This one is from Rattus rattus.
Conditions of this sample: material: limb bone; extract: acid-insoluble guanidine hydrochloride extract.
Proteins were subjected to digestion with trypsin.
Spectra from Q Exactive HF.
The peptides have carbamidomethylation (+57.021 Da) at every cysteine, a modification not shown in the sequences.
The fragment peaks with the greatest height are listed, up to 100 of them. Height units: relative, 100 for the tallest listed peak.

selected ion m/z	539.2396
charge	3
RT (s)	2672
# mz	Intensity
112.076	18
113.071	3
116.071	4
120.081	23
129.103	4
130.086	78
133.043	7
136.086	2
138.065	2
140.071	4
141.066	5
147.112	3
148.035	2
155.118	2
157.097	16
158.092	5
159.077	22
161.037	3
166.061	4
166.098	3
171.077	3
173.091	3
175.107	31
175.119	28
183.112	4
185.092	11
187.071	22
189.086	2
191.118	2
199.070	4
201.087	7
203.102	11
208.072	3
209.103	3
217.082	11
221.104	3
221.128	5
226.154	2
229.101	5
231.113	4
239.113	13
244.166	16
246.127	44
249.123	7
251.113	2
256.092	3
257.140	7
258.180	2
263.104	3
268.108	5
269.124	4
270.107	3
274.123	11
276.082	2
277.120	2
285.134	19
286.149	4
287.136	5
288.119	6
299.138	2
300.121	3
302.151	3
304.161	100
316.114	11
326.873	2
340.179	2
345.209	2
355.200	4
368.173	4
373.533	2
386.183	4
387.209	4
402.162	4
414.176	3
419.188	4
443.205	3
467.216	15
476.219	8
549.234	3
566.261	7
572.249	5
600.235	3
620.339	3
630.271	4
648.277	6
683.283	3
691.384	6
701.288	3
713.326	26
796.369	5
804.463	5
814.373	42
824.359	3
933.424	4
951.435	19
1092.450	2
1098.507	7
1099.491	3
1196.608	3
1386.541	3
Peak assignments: 175.119 y1+ +R; 304.161 y2+ +E; 419.188 y3+ +D; 566.261 y4+ +F; 713.326 y5+ +F; 814.373 y6+ +T; 951.435 y7+ +H; 476.219 y7++; 1098.507 y8+ +F; 203.102 b2+ +TT; 158.092 y1-NH3+; 286.149 y2-H2O+; 287.136 y2-NH3+; 402.162 y3-NH3+; 549.234 y4-NH3+; 796.369 y6-H2O+; 933.424 y7-H2O+; 467.216 y7-H2O++; 185.092 b2-H2O+; 300.121 b3-H2O+; 175.107 a2+; 159.077 internal DA-CO; 173.091 internal AE-CO; 187.071 internal DA; 189.086 internal TD-CO; 199.070 internal TD-H2O; 201.087 internal AE; 217.082 internal TD; 221.104 internal HT-H2O; 221.128 internal TF-CO; 231.113 internal TF-H2O; 239.113 internal HT; 249.123 internal TF; 257.140 internal FH-CO; 263.104 internal FD; 270.107 internal TDA-H2O; 277.120 internal EF; 285.134 internal FH; 288.119 internal TDA; 316.114 internal DAE; 368.173 internal FHT-H2O; 386.183 internal FHT; 414.176 internal EFH; 120.081 imm. F
Likeliest peptide: TTDAEFHTFFDER [0.99]
Modified residues: none
Calculated mass: 1614.6951 Da
Mass error: +1.2 ppm
Intensity explained: 60%
Backbone bonds with an ion: 9 of 12
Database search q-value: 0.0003
Source protein: Prothrombin (F2, P18292)
Position in protein: 311-323
Measured neutral mass: 1614.697 Da